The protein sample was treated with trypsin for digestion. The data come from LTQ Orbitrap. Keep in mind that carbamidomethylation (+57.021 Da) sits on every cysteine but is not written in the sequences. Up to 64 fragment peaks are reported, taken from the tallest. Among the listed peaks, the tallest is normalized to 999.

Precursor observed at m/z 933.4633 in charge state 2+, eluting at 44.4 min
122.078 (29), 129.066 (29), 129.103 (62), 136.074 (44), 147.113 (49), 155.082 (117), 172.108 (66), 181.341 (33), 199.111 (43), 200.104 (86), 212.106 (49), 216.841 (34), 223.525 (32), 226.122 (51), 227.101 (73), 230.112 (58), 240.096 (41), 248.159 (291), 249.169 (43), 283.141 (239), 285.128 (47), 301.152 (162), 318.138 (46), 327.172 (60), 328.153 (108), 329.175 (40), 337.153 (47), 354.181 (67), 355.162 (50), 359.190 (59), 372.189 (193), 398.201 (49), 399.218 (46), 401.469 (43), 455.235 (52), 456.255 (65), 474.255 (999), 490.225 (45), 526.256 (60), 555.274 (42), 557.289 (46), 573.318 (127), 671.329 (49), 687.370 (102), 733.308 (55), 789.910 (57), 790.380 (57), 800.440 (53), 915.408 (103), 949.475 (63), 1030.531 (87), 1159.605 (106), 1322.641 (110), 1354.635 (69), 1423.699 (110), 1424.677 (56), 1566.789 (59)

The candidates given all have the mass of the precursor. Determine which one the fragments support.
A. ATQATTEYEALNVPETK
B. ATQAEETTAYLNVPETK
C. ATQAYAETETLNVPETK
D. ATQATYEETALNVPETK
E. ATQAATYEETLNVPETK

It's E: ATQAATYEETLNVPETK.

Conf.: 99%
What each peak is:
* 129.103 = y1-H2O
* 136.074 = Y immonium
* 147.113 = y1
* 155.082 = b2-H2O
* 172.108 = internal-QA-CO
* 200.104 = internal-QA
* 227.101 = internal-PE
* 230.112 = internal-TQ
* 248.159 = y2
* 283.141 = b3-H2O
* 301.152 = b3
* 354.181 = b4-H2O
* 355.162 = b4-NH3
* 359.190 = y3-H2O
* 372.189 = b4
* 474.255 = y4
* 526.256 = b6-H2O
* 573.318 = y5
* 687.370 = y6
* 800.440 = y7
* 1030.531 = y9
* 1159.605 = y10
* 1322.641 = y11
* 1423.699 = y12